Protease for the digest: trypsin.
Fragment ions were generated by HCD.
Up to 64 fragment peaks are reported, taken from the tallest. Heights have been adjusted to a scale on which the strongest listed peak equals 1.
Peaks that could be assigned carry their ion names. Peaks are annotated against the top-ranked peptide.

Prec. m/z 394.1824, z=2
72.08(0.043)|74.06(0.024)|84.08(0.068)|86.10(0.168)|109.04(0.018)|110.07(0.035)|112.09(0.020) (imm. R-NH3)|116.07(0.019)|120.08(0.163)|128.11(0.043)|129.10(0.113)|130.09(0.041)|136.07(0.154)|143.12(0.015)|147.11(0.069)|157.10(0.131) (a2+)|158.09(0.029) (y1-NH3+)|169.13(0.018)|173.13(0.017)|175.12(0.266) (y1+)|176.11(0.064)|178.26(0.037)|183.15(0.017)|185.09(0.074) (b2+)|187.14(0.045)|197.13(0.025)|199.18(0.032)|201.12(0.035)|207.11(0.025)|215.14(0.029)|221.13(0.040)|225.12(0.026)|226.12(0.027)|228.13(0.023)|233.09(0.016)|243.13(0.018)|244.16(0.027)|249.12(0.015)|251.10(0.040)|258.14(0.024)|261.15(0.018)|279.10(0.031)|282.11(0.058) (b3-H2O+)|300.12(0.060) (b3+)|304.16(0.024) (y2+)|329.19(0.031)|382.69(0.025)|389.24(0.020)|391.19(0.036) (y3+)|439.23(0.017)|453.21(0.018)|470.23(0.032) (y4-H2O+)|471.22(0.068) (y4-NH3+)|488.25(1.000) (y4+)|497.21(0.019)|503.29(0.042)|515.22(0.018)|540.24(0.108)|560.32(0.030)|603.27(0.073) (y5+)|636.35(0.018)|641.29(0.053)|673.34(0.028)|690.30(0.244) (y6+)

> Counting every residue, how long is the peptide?
Peptide length = 7 residues.

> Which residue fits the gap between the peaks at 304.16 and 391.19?
The peaks are 87.03 apart, matching serine (S) with residue mass 87.03.

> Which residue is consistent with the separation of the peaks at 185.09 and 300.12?
The difference is 115.03, which corresponds to aspartate (D), residue mass 115.03.

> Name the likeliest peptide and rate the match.
1. PSDPSER (confidence 99%)

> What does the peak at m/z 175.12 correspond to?
That peak, m/z 175.12, is y1+: the last residue (R), charge 1+.

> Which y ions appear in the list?
y1, y2, y3, y4, y5 and y6.

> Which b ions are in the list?
b2 and b3.